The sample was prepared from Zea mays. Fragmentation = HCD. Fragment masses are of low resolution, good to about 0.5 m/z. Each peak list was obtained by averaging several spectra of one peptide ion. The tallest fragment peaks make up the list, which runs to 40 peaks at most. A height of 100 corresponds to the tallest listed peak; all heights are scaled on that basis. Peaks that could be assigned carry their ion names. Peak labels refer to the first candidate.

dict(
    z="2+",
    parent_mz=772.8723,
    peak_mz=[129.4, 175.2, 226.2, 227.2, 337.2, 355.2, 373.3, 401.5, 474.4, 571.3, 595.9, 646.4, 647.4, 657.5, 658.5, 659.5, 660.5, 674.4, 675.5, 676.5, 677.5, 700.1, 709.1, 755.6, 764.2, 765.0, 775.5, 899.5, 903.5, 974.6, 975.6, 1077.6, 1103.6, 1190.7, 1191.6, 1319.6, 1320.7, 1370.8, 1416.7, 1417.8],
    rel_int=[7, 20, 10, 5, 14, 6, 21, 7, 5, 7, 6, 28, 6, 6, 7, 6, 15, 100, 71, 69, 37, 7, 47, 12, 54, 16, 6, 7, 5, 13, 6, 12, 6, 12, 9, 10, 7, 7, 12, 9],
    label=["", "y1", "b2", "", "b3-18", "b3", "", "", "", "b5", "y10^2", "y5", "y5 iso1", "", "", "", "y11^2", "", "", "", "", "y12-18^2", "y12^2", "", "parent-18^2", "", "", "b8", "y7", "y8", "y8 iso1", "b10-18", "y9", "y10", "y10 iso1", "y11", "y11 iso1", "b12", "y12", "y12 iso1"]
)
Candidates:
1. KPESEAEKPVC[Carbamidomethyl]DR (high, 99%)
Mods: carbamidomethylation on C11; Formula: C63H105N19O24S; Share of listed intensity explained: 47%